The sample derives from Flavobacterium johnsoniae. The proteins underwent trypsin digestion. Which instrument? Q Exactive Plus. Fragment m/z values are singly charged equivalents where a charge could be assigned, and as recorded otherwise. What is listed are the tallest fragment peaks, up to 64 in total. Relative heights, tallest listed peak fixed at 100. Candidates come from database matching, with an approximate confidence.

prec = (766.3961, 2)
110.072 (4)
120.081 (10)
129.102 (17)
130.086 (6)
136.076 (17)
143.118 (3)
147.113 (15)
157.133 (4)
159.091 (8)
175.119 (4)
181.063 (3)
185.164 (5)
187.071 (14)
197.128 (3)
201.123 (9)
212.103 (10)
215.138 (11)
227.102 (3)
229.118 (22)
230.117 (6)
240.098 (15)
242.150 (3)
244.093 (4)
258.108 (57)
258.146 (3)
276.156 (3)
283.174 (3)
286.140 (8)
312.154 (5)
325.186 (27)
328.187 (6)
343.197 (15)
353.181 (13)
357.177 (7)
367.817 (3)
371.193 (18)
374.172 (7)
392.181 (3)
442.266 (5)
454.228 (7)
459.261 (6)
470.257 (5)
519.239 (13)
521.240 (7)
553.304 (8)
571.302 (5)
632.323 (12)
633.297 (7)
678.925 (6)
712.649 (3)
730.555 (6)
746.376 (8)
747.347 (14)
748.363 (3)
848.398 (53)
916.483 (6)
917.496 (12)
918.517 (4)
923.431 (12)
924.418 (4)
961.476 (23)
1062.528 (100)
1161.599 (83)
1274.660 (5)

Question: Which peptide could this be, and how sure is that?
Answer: EGAIVTITDINEEK
Confidence in the match: near certain, 99%

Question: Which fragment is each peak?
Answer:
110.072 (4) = ?
120.081 (10) = ?
129.102 (17) = y(1)-H2O
130.086 (6) = y(1)-NH3
136.076 (17) = ?
143.118 (3) = ?
147.113 (15) = y(1)
157.133 (4) = ?
159.091 (8) = ?
175.119 (4) = ?
181.063 (3) = ?
185.164 (5) = ?
187.071 (14) = b(2)
197.128 (3) = int TI-H2O
201.123 (9) = int VT
212.103 (10) = ?
215.138 (11) = int TI
227.102 (3) = ?
229.118 (22) = int DI
230.117 (6) = a(3)
240.098 (15) = b(3)-H2O
242.150 (3) = int GAI
244.093 (4) = int NE
258.108 (57) = b(3)
258.146 (3) = y(2)-H2O
276.156 (3) = y(2)
283.174 (3) = ?
286.140 (8) = ?
312.154 (5) = ?
325.186 (27) = ?
328.187 (6) = ?
343.197 (15) = a(4)
353.181 (13) = b(4)-H2O
357.177 (7) = int INE
367.817 (3) = ?
371.193 (18) = b(4)
374.172 (7) = ?
392.181 (3) = ?
442.266 (5) = a(5)
454.228 (7) = ?
459.261 (6) = ?
470.257 (5) = b(5)
519.239 (13) = y(4)
521.240 (7) = ?
553.304 (8) = b(6)-H2O
571.302 (5) = b(6)
632.323 (12) = y(5)
633.297 (7) = ?
678.925 (6) = ?
712.649 (3) = ?
730.555 (6) = ?
746.376 (8) = ?
747.347 (14) = y(6)
748.363 (3) = ?
848.398 (53) = y(7)
916.483 (6) = ?
917.496 (12) = ?
918.517 (4) = ?
923.431 (12) = ?
924.418 (4) = ?
961.476 (23) = y(8)
1062.528 (100) = y(9)
1161.599 (83) = y(10)
1274.660 (5) = y(11)

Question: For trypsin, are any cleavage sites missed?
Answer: Missed cleavages: none.

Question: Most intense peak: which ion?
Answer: m/z 1062.528 = y(9); the last 9 residues (TITDINEEK), charge 1+.

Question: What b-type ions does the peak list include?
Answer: b2, b3, b4, b5 and b6.

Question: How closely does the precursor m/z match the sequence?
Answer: Computed m/z 766.3961, giving 0.0 ppm error.